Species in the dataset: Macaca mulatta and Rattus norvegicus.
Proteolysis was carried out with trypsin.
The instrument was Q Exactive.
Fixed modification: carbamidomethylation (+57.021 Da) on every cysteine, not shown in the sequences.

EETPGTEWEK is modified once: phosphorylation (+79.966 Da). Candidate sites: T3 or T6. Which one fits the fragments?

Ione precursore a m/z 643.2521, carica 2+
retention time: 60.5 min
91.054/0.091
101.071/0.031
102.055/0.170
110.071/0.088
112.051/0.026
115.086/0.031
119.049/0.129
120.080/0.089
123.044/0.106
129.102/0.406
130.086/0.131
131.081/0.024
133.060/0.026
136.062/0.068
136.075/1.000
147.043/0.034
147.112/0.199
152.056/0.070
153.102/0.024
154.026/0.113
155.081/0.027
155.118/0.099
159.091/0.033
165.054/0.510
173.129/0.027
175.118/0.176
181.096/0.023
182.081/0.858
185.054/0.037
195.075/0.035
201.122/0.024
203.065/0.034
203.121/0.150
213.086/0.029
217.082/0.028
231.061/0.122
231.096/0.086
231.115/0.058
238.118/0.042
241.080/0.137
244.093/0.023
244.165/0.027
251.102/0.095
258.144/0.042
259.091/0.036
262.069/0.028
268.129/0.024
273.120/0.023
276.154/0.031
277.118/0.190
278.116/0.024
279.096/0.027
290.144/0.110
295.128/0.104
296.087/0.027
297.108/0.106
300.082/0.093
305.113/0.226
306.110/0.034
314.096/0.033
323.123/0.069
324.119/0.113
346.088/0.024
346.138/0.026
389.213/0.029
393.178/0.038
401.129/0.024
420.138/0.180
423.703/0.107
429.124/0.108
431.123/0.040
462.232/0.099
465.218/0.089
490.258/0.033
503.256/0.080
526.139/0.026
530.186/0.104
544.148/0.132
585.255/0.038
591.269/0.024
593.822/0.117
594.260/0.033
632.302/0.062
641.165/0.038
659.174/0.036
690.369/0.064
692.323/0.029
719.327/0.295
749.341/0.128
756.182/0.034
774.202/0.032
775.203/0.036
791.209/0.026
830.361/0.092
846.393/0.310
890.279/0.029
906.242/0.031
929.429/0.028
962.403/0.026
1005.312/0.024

The modification sits at T3, so the peptide is EET(+79.97)PGTEWEK. The ion evidence from y7++ at 423.703, y6+ at 749.341 and y7+ at 846.393 matches a modified T3 and not a modification on T6.

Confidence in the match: firm, 99%
Fragment matches: 102.055: a1+, 129.102: y1-H2O+, 130.086: y1-NH3+, 147.112: y1+, 159.091: imm(W), 231.096: a2+, 241.080: b2-H2O+, 258.144: y2-H2O+, 259.091: b2+, 276.154: y2+, 423.703: y7++, 462.232: y3+, 465.218: y8-H3PO4++, 591.269: y4+, 594.260: precursor-H3PO4++, 692.323: y5+, 749.341: y6+, 846.393: y7+, 929.429: y8-H3PO4+